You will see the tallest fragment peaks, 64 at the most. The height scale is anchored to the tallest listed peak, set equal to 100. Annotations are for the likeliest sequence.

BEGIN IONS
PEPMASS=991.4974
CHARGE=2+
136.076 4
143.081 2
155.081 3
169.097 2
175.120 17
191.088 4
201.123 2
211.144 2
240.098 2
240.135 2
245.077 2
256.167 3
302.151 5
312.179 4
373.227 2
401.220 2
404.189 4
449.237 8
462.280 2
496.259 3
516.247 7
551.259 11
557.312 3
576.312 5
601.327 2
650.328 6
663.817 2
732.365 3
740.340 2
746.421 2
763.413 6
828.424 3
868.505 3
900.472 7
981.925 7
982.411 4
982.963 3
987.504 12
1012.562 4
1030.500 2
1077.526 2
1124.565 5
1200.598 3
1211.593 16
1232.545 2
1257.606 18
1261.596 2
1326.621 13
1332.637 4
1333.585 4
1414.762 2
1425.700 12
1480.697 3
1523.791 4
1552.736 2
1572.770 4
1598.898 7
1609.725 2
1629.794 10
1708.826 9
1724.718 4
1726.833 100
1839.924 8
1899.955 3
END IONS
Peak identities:
175.120 → y1 +R
404.189 → y4 +GGD
551.259 → y5 +F
650.328 → y6 +V
763.413 → y7 +L
900.472 → y8 +H
987.504 → y9 +S
1124.565 → y10 +H
1211.593 → y11 +S
1326.621 → y12 +D
663.817 → y12++
1425.700 → y13 +V
1572.770 → y14 +F
1629.794 → y15 +G
1726.833 → y16 +P
1839.924 → y17 +L
143.081 → b2 +AA
256.167 → b3 +L
557.312 → b6 +PGF
1708.826 → y16-H2O
155.081 → internal PG
211.144 → internal LP
302.151 → internal PGF
401.220 → internal PGFV
516.247 → internal PGFVD
Assignment: AALPGFVDSHSHLVFGGDR - firm, 99%
PTMs: none | Chemical formula: C89H132N26O26 | Mass error: -0.2 ppm | Matched intensity: 66% | Backbone bonds with an ion: 15 of 18 | Protein match: Imidazolonepropionase (hutI, A0ABY3Z533) | Species: Streptomyces rimosus | Order not fixed by the main ion series: G16-D18

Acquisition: The sample analysed here came from Streptomyces rimosus subsp. rimosus. Proteolysis: trypsin. Data were collected on Q Exactive HF. Processing: isotope clusters collapsed and converted to charge 1; other peaks left as measured.